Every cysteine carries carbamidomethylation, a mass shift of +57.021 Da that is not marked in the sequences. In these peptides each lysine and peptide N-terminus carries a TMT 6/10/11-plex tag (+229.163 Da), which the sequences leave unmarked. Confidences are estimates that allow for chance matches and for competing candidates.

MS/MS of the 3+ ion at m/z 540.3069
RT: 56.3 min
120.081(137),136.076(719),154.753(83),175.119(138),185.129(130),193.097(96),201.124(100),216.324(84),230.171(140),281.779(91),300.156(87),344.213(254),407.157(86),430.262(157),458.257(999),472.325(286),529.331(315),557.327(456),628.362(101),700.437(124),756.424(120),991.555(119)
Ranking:
1) NNVAAGYDIALLR 0.99
Calculated mass: 1617.9041 Da; Explained intensity: 88%; Bond coverage: 8 of 12; Taxon: Danio rerio; Observed mass: 1617.899 Da
Fragment assignments:
120.081(137) <unknown>,136.076(719) <imm. Y>,154.753(83) <unknown>,175.119(138) <y1>,185.129(130) <internal IA>,193.097(96) <unknown>,201.124(100) <unknown>,216.324(84) <unknown>,230.171(140) <whole tag>,281.779(91) <unknown>,300.156(87) <internal DIA>,344.213(254) <b1>,407.157(86) <internal AGYD>,430.262(157) <a2>,458.257(999) <b2>,472.325(286) <y4>,529.331(315) <a3>,557.327(456) <b3>,628.362(101) <b4>,700.437(124) <y6>,756.424(120) <b6>,991.555(119) <y9>

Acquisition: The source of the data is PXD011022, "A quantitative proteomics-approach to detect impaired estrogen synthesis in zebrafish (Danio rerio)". Organism of origin: Danio rerio. Experimental condition: material: testis; time: 21 days exposure. Protein digestion was performed with trypsin. The instrument in this experiment was Q Exactive.